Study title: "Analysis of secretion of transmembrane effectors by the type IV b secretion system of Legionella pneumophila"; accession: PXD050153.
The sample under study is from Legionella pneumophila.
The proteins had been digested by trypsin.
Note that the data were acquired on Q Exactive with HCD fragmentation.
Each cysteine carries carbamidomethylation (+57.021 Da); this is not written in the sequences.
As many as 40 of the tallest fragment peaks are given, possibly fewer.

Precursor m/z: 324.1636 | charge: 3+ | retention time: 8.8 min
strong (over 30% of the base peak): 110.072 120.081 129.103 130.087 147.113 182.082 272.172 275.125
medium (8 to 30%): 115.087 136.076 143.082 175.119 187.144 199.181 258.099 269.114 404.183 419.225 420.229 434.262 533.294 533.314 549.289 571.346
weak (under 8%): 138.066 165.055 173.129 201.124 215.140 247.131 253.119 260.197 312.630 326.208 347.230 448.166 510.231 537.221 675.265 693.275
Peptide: HHFDSSIK
Posterior probability: 0.99
Modified residues: none; Calculated monoisotopic mass: 969.4668 Da; Error: +2.2 ppm; Matched intensity: 53%; Bond coverage: 6 of 7; Neutral mass: 969.469 Da
Matched peaks: Imm-H (110.072); Imm-F (120.081); y1-H2O (129.103); y1-NH3 (130.087); b2++ (138.066); y1 (147.113); SI-CO internal (173.129); SI internal (201.124); a2 (247.131); y2 (260.197); b4++ (269.114); b2 (275.125); b5++ (312.630); y3 (347.230); b3-H2O (404.183); y4 (434.262); b4 (537.221); y5 (549.289); b6-H2O (693.275)